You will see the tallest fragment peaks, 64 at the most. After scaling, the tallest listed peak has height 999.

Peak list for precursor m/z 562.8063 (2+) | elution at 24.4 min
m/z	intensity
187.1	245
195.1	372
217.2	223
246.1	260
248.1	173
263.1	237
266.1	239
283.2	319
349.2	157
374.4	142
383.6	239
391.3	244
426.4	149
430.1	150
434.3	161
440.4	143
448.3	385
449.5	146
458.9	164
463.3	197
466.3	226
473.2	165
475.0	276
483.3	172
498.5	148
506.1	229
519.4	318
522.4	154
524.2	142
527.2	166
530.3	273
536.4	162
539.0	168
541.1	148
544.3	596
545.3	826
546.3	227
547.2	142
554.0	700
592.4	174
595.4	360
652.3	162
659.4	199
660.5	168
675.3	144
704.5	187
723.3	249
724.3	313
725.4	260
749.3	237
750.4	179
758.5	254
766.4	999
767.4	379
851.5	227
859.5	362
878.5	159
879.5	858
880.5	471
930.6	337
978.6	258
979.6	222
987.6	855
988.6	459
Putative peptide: HGATVEGNIVK (99%)
Calculated monoisotopic mass: 1123.5986 Da
Mass error: -0.5 ppm
Bond coverage: 10 of 10
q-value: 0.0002
Stretches of unproven order: none
Explained peaks: 766.4 = b8, 879.5 = b9, 987.6 = y10, 554.0 = precursor-H2O²⁺, 880.5 = b9+i, 988.6 = y10+i, 767.4 = b8+i, 195.1 = b2, 859.5 = y8, 595.4 = b6, 930.6 = y9, 530.3 = y5, 246.1 = y2, 978.6 = b10, 758.5 = y7, 266.1 = b3, 749.3 = b8-NH3, 851.5 = a9, 466.3 = b5, 659.4 = y6, 248.1 = b3-H2O, 473.2 = y4, 652.3 = b7, 349.2 = b4-H2O

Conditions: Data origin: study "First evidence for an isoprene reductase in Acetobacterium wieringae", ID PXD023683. Experimental condition: organism: enrichment culture (Acetobacterium wieringae and Comamonas sp.); material: cells; medium: H2/bicarbonate minimal medium; treatment: isoprene; time: 10 days. Proteins were digested with trypsin. MS2 spectra: HCD, acquired on Orbitrap Fusion Lumos. MS2 resolution: low (0.5 m/z tolerance).